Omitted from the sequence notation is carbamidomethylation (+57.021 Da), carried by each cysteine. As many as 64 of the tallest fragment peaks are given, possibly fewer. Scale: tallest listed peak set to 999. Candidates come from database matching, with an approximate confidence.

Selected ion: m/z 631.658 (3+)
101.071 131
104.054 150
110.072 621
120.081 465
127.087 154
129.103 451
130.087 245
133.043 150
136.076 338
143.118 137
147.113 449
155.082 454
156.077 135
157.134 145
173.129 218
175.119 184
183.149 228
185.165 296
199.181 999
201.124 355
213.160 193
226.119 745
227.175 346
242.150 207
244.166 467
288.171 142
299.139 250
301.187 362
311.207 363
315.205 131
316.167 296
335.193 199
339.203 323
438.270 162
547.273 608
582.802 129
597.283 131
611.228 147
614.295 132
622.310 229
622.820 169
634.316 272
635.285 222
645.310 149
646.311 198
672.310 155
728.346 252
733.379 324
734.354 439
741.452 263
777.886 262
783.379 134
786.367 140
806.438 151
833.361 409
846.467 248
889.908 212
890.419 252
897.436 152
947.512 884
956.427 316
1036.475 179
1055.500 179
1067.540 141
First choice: PGAIVIDCGINHVPDSTK (very high, 99%)
Mods: only the fixed ones
Calculated monoisotopic mass: 1891.9462 Da
Share of listed intensity explained: 34%
Bond coverage: 10 of 17
Matched peaks: immonium H (110.072); a2 (127.087); y1-H2O (129.103); y1-NH3 (130.087); immonium C(cam) (133.043); y1 (147.113); b2 (155.082); b3 (226.119); int(GAI) (242.150); a4 (311.207); y3 (335.193); b4 (339.203); b5 (438.270); y5 (547.273); y11++ (614.295); y13++ (728.346); y14++ (777.886); y8 (897.436); y10 (1067.540)

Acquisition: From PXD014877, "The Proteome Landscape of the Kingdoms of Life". The sample: organism: Gallus gallus; fraction: high-pH fraction 7. Enzyme: trypsin. Fragment spectra were generated by HCD and measured on Q Exactive.